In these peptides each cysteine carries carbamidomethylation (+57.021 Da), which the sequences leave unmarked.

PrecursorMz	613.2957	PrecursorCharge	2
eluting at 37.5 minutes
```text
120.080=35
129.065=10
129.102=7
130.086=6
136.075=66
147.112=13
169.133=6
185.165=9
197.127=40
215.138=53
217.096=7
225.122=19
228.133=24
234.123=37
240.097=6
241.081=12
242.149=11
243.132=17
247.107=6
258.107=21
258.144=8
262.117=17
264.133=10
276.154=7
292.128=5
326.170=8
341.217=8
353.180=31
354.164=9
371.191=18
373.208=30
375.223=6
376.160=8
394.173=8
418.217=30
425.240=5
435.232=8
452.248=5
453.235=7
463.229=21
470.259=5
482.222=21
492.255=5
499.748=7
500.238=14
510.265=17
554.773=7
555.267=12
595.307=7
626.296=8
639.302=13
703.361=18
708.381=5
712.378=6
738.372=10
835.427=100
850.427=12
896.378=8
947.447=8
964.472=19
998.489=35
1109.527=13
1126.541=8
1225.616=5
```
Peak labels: y1+ +K (147.112); y2+ +E (276.154); y3+ +V (375.223); y7+ (703.361); y8+ +F (850.427); y9+ +N (964.472); b2+ +NF (262.117); b3+ +N (376.160); y1-H2O+ (129.102); y1-NH3+ (130.086); y2-H2O+ (258.144); y9-NH3+ (947.447); a2+ (234.123); immonium F (120.080)
First choice: NFNFGGDVVEK
Conf.: near certain, 99%
Elemental formula: C55H80N14O18
Monoisotopic mass: 1224.5775 Da
Precursor mass error: -0.5 ppm
Share of listed intensity explained: 20%
Backbone bonds with an ion: 6 of 10
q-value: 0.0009
Protein: Nuclear cap-binding protein subunit 1 (ncbp-1, O01763)
Location: 97-107
Taxon: Caenorhabditis elegans
Measured neutral mass: 1224.577 Da
Order not fixed by the main ion series: N1-F2, G5-V8

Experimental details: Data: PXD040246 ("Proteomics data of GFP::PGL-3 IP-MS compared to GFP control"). The sample was obtained from Caenorhabditis elegans. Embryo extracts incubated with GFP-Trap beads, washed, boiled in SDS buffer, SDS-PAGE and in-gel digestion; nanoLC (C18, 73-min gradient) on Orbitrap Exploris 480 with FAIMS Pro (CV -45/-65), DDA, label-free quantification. The sample: material: embryos; treatment: heat stress (26 °C); extract: GFP-Trap immunoprecipitation. Protein digestion was performed with trypsin. Acquisition: HCD on Orbitrap Exploris 480.